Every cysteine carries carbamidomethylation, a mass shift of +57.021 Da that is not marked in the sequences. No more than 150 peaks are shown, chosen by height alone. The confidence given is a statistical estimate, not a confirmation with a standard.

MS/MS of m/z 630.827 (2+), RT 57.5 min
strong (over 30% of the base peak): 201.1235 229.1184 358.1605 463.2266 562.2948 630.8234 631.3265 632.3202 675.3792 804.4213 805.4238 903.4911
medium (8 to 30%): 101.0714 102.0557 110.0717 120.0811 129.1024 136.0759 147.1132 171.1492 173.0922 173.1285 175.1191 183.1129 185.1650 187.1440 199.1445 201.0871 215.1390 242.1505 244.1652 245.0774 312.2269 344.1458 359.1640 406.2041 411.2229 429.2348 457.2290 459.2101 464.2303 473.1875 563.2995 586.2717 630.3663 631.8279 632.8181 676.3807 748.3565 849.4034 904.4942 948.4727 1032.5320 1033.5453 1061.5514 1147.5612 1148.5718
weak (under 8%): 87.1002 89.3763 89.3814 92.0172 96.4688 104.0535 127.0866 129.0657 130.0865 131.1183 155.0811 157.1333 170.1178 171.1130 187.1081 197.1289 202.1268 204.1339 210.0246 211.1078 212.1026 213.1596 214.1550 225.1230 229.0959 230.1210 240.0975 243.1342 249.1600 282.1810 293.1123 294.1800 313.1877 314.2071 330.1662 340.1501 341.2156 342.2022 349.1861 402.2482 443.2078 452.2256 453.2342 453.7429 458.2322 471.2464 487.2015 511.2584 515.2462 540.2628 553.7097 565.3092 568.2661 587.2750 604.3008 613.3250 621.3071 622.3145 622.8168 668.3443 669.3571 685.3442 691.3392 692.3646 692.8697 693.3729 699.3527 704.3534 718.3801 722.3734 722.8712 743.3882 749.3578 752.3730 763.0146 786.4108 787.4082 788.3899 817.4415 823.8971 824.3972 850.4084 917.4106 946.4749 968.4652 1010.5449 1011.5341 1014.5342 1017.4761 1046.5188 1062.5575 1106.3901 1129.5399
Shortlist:
- IDEVEIVGGSSR | 0.99
Modified residues: none
Formula: C52H89N15O21
Calculated monoisotopic mass: 1259.6357 Da
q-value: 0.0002
Protein match: Hsp-110 protein (WBGene00101644, A0A2A6CD08)
Organism: Pristionchus pacificus
Neutral mass: 1259.639 Da
Residues the ladder does not order: none
Peaks accounted for: 102.0557: Imm-E, 175.1191: y1, 185.1650: int. IV-28, 201.1235: a2, 202.1268: a2 M+1, 211.1078: b2-18, 213.1596: int. IV, 215.1390: int. EI-28, 225.1230: int. EI-18, 229.1184: b2, 230.1210: b2 M+1, 243.1342: int. EI, 245.0774: int. DE, 330.1662: a3, 340.1501: b3-18, 342.2022: int. VEI, 344.1458: int. DEV, 349.1861: y3, 358.1605: b3, 359.1640: b3 M+1, 406.2041: y4, 429.2348: a4, 457.2290: b4, 458.2322: b4 M+1, 463.2266: y5, 464.2303: y5 M+1, 471.2464: int. EVEI, 473.1875: int. DEVE, 562.2948: y6, 563.2995: y6 M+1, 568.2661: b5-18, 586.2717: b5, 587.2750: b5 M+1, 622.3145: precursor-17(2+), 622.8168: precursor-17(2+) M+1, 630.8234: precursor(2+), 675.3792: y7, 676.3807: y7 M+1, 699.3527: b6, 786.4108: y8-18, 787.4082: y8-18 M+1, 804.4213: y8, 805.4238: y8 M+1, 903.4911: y9, 904.4942: y9 M+1, 1032.5320: y10, 1129.5399: y11-18, 1147.5612: y11, 1148.5718: y11 M+1

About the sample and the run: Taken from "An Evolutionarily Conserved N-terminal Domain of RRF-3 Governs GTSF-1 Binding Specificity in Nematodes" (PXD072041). Organisms in this study: Caenorhabditis briggsae and Pristionchus pacificus. Recorded for this sample: material: whole animals (gravid adults); genotype: wild type; treatment: IgG control (rabbit IgG); time: adult; extract: immunoprecipitation. Proteins were digested with trypsin. MS/MS on Q Exactive Plus, fragmentation by HCD.